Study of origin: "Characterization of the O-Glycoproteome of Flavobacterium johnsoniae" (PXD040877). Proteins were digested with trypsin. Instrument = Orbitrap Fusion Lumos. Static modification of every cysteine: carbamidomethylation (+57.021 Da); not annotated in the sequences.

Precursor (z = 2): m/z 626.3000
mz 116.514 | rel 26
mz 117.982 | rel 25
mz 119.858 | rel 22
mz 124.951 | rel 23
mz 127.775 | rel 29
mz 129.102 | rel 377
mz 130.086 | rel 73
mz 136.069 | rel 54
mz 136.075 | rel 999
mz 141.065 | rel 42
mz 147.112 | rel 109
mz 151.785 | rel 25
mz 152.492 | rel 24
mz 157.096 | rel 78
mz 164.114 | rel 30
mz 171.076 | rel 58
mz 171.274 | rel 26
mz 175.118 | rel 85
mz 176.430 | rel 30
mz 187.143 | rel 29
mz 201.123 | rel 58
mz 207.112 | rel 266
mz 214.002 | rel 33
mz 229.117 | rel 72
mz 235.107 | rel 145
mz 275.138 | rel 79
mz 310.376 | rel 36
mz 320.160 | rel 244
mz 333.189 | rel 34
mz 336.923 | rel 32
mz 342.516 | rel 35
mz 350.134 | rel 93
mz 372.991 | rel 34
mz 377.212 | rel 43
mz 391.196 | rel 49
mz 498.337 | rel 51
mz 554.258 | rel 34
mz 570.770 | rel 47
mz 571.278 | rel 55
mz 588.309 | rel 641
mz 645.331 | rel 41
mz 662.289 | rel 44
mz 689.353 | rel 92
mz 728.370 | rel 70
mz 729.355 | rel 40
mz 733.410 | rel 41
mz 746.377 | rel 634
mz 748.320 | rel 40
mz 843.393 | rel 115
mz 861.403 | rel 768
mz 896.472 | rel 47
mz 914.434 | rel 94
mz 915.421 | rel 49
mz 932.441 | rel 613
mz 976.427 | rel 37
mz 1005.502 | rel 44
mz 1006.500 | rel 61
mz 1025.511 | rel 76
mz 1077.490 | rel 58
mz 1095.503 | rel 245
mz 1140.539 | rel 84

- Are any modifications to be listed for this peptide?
  No, none.

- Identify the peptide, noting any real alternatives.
  GVYADGTPNTTR
Conf.: secure

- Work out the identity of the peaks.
  175.118,y1
377.212,y3
588.309,y5
689.353,y6
746.377,y7
861.403,y8
932.441,y9
1095.503,y10
157.096,b2
320.160,b3
391.196,b4
976.427,b10
1077.490,b11
571.278,y5-NH3
728.370,y7-H2O
729.355,y7-NH3
843.393,y8-H2O
914.434,y9-H2O
915.421,y9-NH3
129.102,a2
207.112,int(YA-CO)
235.107,int(YA)
350.134,int(YAD)
136.075,imm. Y

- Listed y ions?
  y1, y3, y5, y6, y7, y8, y9 and y10.